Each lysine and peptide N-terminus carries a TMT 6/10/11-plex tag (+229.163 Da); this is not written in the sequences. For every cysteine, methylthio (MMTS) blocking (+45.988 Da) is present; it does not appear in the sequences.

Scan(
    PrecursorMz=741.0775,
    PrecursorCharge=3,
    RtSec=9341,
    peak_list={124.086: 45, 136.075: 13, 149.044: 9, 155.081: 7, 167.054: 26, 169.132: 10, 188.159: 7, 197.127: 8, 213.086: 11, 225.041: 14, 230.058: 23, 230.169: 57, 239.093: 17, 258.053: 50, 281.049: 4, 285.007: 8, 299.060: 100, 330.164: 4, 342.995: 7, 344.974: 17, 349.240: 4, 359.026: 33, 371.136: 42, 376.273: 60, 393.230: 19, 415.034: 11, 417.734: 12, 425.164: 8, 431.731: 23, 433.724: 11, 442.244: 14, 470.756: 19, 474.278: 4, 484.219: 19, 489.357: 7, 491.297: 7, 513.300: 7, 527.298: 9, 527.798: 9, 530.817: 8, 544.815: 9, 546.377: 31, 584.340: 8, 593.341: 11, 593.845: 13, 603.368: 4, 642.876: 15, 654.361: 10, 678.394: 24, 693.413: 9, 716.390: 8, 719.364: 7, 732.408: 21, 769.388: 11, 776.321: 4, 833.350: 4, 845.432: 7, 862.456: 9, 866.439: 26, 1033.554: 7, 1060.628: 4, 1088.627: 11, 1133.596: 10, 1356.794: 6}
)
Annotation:
| m/z | ion |
|---|---|
| 136.08 | imm Y |
| 230.17 | whole tag |
| 349.24 | a1+ |
| 376.27 | y1+ |
| 431.73 | b5++ |
| 433.72 | y5++ |
| 474.28 | y2-NH3+ |
| 491.30 | y2+ |
| 544.82 | b7++ |
| 584.34 | b8-H2O++ |
| 593.34 | b8++ |
| 593.85 | b8++ M+1 |
| 642.88 | b9++ |
| 654.36 | y3+ |
| 678.39 | b10++ |
| 716.39 | b4-NH3+ |
| 769.39 | y4+ |
| 845.43 | b5-NH3+ |
| 862.46 | b5+ |
| 866.44 | y5+ |
| 1060.63 | a7+ |
| 1088.63 | b7+ |
| 1133.60 | y8+ |
Proposed peptide: FAREEIIPVAPDYDK - very strong, 99%
PTMs: only the fixed ones
Mass error: -4.0 ppm
Bond coverage: 9 of 14
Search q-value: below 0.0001
Protein's organism: Rattus norvegicus
Precursor neutral mass: 2220.211 Da
Order taken from the database: F1-E5

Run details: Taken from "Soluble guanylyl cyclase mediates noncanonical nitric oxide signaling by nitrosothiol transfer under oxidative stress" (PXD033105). The study covers Mus musculus and Rattus norvegicus. Proteins were digested with trypsin. Acquisition was done on Q Exactive HF.